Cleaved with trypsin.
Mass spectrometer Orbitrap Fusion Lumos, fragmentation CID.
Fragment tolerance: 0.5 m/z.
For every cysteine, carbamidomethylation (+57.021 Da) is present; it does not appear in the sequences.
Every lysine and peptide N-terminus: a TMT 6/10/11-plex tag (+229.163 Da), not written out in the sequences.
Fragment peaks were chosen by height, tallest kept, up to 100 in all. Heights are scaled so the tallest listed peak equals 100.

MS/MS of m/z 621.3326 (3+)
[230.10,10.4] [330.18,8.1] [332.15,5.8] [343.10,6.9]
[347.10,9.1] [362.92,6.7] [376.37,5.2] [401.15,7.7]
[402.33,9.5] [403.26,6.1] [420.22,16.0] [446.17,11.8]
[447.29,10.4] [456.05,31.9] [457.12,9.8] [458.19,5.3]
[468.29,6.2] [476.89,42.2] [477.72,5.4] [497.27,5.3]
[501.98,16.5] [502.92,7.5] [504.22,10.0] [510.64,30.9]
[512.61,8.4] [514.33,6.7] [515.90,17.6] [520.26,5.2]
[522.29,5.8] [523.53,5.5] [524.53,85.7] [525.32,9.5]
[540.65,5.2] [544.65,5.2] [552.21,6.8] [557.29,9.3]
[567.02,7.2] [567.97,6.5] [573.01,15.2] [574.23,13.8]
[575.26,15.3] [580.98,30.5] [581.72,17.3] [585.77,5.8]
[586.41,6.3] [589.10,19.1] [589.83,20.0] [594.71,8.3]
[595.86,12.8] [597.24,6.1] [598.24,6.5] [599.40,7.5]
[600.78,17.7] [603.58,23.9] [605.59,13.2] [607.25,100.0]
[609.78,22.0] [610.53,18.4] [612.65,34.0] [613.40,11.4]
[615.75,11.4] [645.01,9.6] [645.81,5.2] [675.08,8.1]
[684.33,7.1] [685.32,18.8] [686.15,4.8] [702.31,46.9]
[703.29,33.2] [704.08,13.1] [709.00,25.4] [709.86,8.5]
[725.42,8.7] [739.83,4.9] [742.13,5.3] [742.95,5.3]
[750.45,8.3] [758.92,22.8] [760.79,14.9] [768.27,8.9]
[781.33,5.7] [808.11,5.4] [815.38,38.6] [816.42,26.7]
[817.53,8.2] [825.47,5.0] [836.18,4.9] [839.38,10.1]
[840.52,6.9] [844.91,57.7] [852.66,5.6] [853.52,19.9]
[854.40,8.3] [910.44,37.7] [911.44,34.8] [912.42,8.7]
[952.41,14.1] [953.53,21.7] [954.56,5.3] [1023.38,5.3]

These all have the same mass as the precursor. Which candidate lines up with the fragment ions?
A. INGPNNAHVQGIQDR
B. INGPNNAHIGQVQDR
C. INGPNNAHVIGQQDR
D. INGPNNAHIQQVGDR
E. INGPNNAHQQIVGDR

It's D: INGPNNAHIQQVGDR. A count of matched b and y ions gives 17 for A, 20 for B, 18 for C, 23 for D and 19 for E.

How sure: secure, 99%
Peak labels: 343.10 b1 | 347.10 y3 | 446.17 y4 | 456.05 b7++ | 476.89 y8++ | 497.27 b3-NH3 | 512.61 y9++ | 514.33 b3 | 524.53 b8++ | 580.98 b9++ | 645.01 b10++ | 675.08 y12++ | 684.33 y6-H2O | 685.32 y6-NH3 | 686.15 y6-NH3 isotope | 702.31 y6 | 709.00 b11++ | 725.42 b5 | 760.79 y14++ | 815.38 y7 | 839.38 b6 | 840.52 b6 isotope | 844.91 b14++ | 910.44 b7 | 952.41 y8 | 1023.38 y9